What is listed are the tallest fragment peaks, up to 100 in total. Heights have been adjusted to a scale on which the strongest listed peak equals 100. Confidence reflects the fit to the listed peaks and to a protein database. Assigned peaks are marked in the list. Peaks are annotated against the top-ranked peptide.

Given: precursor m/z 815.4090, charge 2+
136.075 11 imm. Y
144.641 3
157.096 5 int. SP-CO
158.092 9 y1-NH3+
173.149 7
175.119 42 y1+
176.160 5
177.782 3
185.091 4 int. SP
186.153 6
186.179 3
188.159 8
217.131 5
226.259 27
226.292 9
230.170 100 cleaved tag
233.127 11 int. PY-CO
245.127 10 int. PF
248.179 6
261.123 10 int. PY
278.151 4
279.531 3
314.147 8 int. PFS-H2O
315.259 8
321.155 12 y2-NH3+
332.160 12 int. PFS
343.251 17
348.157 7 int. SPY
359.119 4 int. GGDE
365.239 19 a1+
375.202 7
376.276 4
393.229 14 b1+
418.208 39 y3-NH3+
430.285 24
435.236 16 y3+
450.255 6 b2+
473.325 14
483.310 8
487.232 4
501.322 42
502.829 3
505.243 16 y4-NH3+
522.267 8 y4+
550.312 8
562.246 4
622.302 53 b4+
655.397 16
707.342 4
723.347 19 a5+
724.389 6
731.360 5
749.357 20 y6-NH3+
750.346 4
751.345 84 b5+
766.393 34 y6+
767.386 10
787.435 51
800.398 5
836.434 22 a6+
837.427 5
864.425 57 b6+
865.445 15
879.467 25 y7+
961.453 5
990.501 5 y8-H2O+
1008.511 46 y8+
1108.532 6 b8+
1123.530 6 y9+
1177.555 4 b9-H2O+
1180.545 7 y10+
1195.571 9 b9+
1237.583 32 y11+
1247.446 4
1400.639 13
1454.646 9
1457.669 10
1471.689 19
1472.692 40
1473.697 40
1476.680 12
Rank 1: (tmt)-YGGDEIPFSPYR
Match confidence: 99%
Chemical formula: C73[13C]4H109N16[15N]O22
Theoretical neutral mass: 1628.8038 Da
Mass error: -0.2 ppm
Cleavages seen: 9 of 11
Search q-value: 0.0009
From protein: Filamin-A (FLNA, P21333)
Position in protein: 1622-1633
Neutral mass: 1628.803 Da

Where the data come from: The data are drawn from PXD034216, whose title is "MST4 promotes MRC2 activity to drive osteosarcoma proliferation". Taxonomy: Homo sapiens. Sample conditions: strain: SaOS-2; material: osteosarcoma cells; tmt mix: MST4 overexpression and empty vector control, three replicates each. The enzyme used for digestion was trypsin. Setup: Orbitrap Fusion, HCD.